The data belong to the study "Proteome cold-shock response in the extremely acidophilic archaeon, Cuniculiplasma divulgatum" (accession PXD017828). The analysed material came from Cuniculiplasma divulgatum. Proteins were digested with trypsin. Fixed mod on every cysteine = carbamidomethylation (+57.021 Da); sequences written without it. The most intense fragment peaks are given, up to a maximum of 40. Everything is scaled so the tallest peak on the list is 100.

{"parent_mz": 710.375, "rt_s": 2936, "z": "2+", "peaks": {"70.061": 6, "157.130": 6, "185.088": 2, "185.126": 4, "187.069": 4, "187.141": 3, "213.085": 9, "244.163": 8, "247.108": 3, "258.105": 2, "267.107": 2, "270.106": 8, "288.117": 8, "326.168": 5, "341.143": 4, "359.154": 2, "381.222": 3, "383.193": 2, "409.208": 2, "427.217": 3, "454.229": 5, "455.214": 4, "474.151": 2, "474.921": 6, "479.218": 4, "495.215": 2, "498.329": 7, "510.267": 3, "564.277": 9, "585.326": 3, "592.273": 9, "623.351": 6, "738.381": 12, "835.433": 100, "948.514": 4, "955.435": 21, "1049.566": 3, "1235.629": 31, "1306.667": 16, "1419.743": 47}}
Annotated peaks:
ion	m/z
y2 +PK	244.163
y3 +H	381.222
y4 +E	510.267
y5 +L	623.351
y6 +D	738.381
y7 +P	835.433
y8 +L	948.514
y9 +T	1049.566
y11 +GE	1235.629
y12 +A	1306.667
b2 +LA	185.126
b6	585.326
b5-H2O	454.229
precursor	1419.743
internal EH	267.107
internal GET	288.117
internal AGET	359.154
internal TLPD	427.217
internal PDLE	455.214
internal PDLEH	592.273
Sequences that fit: {"LAGETLPDLEHPK": "high"}
Formula: C63H102N16O21
Theoretical neutral mass: 1418.7405 Da
Intensity explained: 72%
Backbone bonds with an ion: 10 of 12
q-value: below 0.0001
Taxon: Cuniculiplasma divulgatum
Precursor neutral mass: 1418.735 Da
Order not fixed by the main ion series: G3-E4, P12-K13